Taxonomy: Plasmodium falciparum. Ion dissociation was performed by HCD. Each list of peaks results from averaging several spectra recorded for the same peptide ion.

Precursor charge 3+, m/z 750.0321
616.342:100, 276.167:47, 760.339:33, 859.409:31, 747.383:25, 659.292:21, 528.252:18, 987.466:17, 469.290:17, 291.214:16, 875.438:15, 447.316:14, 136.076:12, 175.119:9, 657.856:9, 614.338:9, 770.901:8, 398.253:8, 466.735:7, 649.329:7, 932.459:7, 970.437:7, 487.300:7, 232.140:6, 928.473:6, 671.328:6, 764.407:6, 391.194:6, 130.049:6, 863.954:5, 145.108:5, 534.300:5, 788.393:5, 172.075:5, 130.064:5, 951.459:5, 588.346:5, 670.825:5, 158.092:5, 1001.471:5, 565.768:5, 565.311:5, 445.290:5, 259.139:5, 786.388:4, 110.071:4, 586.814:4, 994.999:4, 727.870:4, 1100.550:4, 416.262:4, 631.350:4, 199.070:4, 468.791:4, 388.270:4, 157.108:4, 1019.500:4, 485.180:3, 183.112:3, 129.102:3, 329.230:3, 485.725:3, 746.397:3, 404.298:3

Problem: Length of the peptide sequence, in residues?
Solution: 19 amino acid residues.

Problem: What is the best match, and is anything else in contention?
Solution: (+144.10)-LASAEMQGSELQVTMHDTR
Confidence: 99%

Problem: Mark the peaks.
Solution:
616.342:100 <b5>, 276.167:47 <y2>, 760.339:33 <y6>, 859.409:31 <y7>, 747.383:25 <b6>, 659.292:21 <y5>, 528.252:18 <y4>, 987.466:17 <y8>, 469.290:17 <b4-H2O>, 291.214:16 <n/a>, 875.438:15 <b7>, 447.316:14 <n/a>, 136.076:12 <n/a>, 175.119:9 <y1>, 657.856:9 <n/a>, 614.338:9 <n/a>, 770.901:8 <n/a>, 398.253:8 <b3-H2O>, 466.735:7 <n/a>, 649.329:7 <n/a>, 932.459:7 <b8>, 970.437:7 <y8-NH3>, 487.300:7 <b4>, 232.140:6 <n/a>, 928.473:6 <n/a>, 671.328:6 <n/a>, 764.407:6 <n/a>, 391.194:6 <y3>, 130.049:6 <n/a>, 863.954:5 <n/a>, 145.108:5 <whole tag>, 534.300:5 <n/a>, 788.393:5 <n/a>, 172.075:5 <n/a>, 130.064:5 <n/a>, 951.459:5 <n/a>, 588.346:5 <a5>, 670.825:5 <n/a>, 158.092:5 <y1-NH3>, 1001.471:5 <n/a>, 565.768:5 <n/a>, 565.311:5 <n/a>, 445.290:5 <n/a>, 259.139:5 <y2-NH3>, 786.388:4 <n/a>, 110.071:4 <Imm-H>, 586.814:4 <n/a>, 994.999:4 <n/a>, 727.870:4 <n/a>, 1100.550:4 <y9>, 416.262:4 <b3>, 631.350:4 <n/a>, 199.070:4 <n/a>, 468.791:4 <n/a>, 388.270:4 <a3>, 157.108:4 <y1-H2O>, 1019.500:4 <b9>, 485.180:3 <int. TMHD>, 183.112:3 <n/a>, 129.102:3 <n/a>, 329.230:3 <b2>, 485.725:3 <y8-NH3++>, 746.397:3 <n/a>, 404.298:3 <n/a>